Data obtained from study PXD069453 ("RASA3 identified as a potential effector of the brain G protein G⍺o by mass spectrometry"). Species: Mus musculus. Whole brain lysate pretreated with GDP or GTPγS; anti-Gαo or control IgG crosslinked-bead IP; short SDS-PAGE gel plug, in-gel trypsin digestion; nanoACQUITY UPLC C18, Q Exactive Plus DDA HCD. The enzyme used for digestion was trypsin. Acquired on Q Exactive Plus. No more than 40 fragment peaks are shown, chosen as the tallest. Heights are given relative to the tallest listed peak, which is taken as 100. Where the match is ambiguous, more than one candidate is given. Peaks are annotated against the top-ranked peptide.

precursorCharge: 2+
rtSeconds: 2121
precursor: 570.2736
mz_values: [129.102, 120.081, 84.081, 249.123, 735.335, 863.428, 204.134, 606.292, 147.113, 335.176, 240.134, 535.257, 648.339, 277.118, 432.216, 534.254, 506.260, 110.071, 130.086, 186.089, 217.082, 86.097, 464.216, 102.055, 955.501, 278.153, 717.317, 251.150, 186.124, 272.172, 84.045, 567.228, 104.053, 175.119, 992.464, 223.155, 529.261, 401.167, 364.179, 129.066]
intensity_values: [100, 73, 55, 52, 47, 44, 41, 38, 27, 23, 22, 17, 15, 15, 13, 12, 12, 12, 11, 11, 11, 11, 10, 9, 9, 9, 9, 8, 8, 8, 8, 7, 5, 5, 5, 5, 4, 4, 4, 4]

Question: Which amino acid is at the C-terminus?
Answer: Lysine, written K.

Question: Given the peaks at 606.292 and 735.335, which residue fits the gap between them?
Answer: Observed difference: 129.043. Matching residue: glutamate (E). Residue mass: 129.043.

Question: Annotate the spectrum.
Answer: 147.113 y1 | 204.134 y2 | 335.176 y3 | 464.216 y4 | 535.257 y5 | 606.292 y6 | 735.335 y7 | 863.428 y8 | 432.216 y8(2+) | 992.464 y9 | 277.118 b2 | 534.254 b4 | 129.102 y1-18 | 130.086 y1-17 | 186.124 y2-18 | 717.317 y7-18 | 249.123 a2 | 506.260 a4 | 401.167 internal-EAAE | 84.045 immonium E-18 | 84.081 immonium K-17 | 102.055 immonium E | 104.053 immonium M | 120.081 immonium F

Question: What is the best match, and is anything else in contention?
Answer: FEKEAAEMGK (0.99)

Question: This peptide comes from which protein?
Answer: Elongation factor 1-alpha 1 (Eef1a1, P10126), residues 42 to 51; it is shared, with other genes numbering 1.

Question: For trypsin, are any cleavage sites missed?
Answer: The missed-cleavage count is 1, with no cut after K3.